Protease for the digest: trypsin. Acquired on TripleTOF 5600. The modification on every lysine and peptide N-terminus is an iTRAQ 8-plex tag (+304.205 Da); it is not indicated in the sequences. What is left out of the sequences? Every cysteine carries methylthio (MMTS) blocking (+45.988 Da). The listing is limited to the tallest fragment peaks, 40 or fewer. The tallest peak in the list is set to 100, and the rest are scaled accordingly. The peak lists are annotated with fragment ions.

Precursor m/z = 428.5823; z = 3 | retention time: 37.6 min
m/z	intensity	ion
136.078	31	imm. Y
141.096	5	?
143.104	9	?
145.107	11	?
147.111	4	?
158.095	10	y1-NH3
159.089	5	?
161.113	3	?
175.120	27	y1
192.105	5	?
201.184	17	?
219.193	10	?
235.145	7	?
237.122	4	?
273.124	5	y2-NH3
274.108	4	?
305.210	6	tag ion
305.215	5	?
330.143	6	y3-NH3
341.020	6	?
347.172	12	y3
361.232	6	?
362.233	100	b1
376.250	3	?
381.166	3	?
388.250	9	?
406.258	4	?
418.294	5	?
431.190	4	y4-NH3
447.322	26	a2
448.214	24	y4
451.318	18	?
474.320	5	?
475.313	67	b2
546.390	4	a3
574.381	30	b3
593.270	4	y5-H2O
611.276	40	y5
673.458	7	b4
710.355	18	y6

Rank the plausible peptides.
GIVVYTGDR [99%]